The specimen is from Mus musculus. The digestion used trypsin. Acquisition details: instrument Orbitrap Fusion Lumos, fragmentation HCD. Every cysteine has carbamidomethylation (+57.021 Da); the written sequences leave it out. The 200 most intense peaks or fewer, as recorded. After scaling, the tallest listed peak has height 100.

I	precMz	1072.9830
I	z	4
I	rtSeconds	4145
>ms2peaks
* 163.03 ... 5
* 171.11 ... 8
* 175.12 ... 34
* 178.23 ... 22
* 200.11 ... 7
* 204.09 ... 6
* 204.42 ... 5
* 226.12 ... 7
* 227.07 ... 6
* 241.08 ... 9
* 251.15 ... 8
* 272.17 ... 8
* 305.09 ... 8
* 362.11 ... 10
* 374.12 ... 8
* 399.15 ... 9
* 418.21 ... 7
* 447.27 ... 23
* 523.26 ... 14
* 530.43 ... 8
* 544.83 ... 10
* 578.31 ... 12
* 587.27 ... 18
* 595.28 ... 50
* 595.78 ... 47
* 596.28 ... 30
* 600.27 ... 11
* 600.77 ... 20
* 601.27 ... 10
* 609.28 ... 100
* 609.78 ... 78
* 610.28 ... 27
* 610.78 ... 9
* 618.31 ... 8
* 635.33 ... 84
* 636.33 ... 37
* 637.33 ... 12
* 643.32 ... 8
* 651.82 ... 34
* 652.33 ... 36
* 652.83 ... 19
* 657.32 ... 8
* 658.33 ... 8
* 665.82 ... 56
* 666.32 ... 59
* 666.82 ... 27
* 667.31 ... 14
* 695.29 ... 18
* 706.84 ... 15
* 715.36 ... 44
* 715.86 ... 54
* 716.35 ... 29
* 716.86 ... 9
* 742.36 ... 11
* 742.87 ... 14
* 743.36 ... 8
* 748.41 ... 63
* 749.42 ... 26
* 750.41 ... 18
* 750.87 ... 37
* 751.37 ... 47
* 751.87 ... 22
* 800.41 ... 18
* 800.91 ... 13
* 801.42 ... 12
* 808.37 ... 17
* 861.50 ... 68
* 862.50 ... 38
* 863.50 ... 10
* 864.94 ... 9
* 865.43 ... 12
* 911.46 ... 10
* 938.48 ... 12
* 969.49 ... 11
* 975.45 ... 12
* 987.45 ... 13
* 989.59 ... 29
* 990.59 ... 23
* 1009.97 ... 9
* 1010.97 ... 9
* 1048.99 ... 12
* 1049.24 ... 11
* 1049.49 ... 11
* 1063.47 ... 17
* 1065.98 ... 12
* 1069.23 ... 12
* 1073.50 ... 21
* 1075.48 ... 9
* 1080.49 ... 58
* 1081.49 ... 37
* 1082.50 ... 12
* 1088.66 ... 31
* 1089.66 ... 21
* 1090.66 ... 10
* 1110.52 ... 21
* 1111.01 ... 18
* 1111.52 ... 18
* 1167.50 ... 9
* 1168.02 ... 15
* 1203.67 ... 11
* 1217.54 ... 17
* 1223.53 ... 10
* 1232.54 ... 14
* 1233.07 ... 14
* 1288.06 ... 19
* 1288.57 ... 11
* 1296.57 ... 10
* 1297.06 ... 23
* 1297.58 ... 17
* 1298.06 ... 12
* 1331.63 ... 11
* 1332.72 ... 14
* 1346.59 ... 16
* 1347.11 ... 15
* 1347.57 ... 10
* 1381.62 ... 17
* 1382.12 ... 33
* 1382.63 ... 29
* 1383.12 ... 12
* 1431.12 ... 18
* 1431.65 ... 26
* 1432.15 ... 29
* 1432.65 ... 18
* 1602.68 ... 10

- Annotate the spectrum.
  * 171.11 = int VA
* 175.12 = y1
* 251.15 = int HI
* 305.09 = b3
* 362.11 = b4
* 374.12 = int EED
* 447.27 = y4
* 544.83 = y10++
* 578.31 = y5
* 600.27 = b12-H2O++
* 600.77 = b12-NH3++
* 601.27 = b12-NH3++ isotope
* 609.28 = b12++
* 609.78 = b12++ isotope
* 610.28 = b12++ 2nd isotope
* 610.78 = b12++ 3rd isotope
* 618.31 = y6-NH3
* 635.33 = y6
* 636.33 = y6 isotope
* 657.32 = b13-NH3++
* 665.82 = b13++
* 666.32 = b13++ isotope
* 666.82 = b13++ 2nd isotope
* 695.29 = b7
* 706.84 = b14-NH3++
* 715.36 = b14++
* 715.86 = b14++ isotope
* 716.35 = b14++ 2nd isotope
* 742.36 = b15-NH3++
* 742.87 = b15-NH3++ isotope
* 748.41 = y7
* 749.42 = y7 isotope
* 750.87 = b15++
* 751.37 = b15++ isotope
* 751.87 = b15++ 2nd isotope
* 800.41 = b16++
* 800.91 = b16++ isotope
* 808.37 = b8
* 861.50 = y8
* 862.50 = y8 isotope
* 863.50 = y8 2nd isotope
* 864.94 = b17++
* 975.45 = y17++
* 989.59 = y9
* 990.59 = y9 isotope
* 1009.97 = y18-H3PO4++
* 1063.47 = b11-NH3
* 1080.49 = b11
* 1081.49 = b11 isotope
* 1088.66 = y10
* 1089.66 = y10 isotope
* 1090.66 = y10 2nd isotope
* 1203.67 = y11
* 1217.54 = b12
* 1296.57 = y23-H3PO4++
* 1332.72 = y12
* 1381.62 = y25-H3PO4++
* 1382.12 = y25-H3PO4++ isotope
* 1431.12 = y26-H3PO4++

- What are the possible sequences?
    CGSGPVHISGQHLVAVEEDAES[Phospho]EDEDEEDVKLLGMSGKR 0.99

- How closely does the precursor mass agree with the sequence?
  Against the calculated m/z of 1072.9807, the error is +2.1 ppm.